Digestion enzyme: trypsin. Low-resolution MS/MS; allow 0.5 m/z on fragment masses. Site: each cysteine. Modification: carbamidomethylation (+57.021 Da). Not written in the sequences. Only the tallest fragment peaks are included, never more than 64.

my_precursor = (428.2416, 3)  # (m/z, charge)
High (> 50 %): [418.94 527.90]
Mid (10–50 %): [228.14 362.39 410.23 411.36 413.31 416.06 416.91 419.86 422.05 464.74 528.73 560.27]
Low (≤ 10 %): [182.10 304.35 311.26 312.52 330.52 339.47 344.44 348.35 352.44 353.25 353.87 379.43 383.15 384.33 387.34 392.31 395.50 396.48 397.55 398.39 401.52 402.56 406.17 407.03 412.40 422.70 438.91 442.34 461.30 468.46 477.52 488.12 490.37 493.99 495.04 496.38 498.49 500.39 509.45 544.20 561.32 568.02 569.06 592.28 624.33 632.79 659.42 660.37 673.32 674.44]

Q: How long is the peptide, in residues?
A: Its length is 11 residues.

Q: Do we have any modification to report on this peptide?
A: No.

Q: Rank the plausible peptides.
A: KHQETVVNSLK
Chance of being right: 98%

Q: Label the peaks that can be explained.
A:
* 362.39 = b6++
* 461.30 = y4
* 560.27 = y5
* 561.32 = y5 13C
* 569.06 = b10++ or y10-H2O++
* 624.33 = b5
* 659.42 = y6

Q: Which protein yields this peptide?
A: AP-2 complex subunit alpha (CGI_10019472, K1QAB1), residues 407 to 417 (shared; other genes: 1).